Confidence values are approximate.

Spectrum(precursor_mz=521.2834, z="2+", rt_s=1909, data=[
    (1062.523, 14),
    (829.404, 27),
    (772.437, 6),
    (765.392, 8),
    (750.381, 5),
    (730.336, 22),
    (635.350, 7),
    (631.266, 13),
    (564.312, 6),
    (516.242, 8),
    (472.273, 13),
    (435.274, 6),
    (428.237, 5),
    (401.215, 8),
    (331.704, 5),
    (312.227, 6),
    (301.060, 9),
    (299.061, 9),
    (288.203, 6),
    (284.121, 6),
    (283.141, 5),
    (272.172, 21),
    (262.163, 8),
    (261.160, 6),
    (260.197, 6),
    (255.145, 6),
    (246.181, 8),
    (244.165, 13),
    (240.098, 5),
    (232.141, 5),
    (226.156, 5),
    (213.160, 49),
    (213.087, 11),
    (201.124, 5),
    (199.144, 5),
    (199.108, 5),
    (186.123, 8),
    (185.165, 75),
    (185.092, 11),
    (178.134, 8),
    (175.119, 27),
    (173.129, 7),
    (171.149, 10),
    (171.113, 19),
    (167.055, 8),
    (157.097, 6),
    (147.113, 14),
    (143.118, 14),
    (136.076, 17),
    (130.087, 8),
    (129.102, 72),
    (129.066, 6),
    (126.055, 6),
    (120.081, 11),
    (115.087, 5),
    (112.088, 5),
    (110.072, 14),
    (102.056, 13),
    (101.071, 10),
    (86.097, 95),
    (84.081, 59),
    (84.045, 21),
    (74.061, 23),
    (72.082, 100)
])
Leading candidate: VLVVDDEPR
Probability correct: 0.99
Other candidates: none found
PTMs: none
Elemental formula: C45H76N12O16
Calculated mass: 1040.5502 Da
Precursor error: +1.9 ppm
Matched intensity: 50%
Backbone bonds with an ion: 7 of 8
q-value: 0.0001
Source protein: histidine kinase (MXAN_6855, Q1CXA1)
Residues: 701-709
Protein's organism: Myxococcus xanthus
Neutral mass: 1040.552 Da
Order not fixed by the main ion series: V1-L2
Peak identities: imm. V at 72.082, imm. E-H2O at 84.045, imm. L/I at 86.097, imm. E at 102.056, imm. R-NH3 at 112.088, int VV-CO at 171.149, y1 at 175.119, a2 at 185.165, int VV at 199.144, b2 at 213.160, y2-NH3 at 255.145, y2 at 272.172, b3 at 312.227, y3 at 401.215, y4 at 516.242, y5 at 631.266, y6 at 730.336, y7 at 829.404
Probably mixed in: TPDGKPSQDAELFR (3+), giving b2 at 199.108, y3 at 435.274, y4 at 564.312, y5 at 635.350, y6 at 750.381, y9 at 1062.523

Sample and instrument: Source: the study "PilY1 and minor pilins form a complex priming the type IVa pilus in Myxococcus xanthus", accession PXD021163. Organism(s): Myxococcus xanthus DK 1622. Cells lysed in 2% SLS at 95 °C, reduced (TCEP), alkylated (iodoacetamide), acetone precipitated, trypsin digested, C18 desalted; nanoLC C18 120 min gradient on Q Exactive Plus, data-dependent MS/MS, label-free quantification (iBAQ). Sample conditions: strain: DK1622 derivative. enzyme=trypsin.